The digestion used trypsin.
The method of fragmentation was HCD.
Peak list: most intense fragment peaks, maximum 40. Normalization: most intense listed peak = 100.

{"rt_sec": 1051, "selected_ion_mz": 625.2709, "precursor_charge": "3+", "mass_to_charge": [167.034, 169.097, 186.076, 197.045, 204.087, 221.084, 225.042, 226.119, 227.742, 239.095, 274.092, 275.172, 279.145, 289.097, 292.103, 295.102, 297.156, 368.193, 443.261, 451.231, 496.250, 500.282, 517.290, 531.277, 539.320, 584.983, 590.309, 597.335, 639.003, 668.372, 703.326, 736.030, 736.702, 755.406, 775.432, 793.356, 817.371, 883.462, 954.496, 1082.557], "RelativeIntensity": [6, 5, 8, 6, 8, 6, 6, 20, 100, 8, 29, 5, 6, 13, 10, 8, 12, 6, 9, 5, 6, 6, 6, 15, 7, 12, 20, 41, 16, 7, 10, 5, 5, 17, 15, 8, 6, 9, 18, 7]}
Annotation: 289.097 b3 | 531.277 y5 | 703.326 y7 | 793.356 y17 2+ | 817.371 y8
Plausible peptides:
1. AGC(+57.02)PPGNSTAGSNGDPDATK (60%)
Further peaks fit a co-eluting peptide: APQAQSAPGPAGAK (2+), giving 169.097 b2 | 275.172 y3 | 297.156 b3 | 368.193 b4 | 443.261 y5 | 496.250 b5 | 500.282 y6 | 597.335 y7 | 668.372 y8 | 755.406 y9 | 883.462 y10 | 954.496 y11 | 1082.557 y12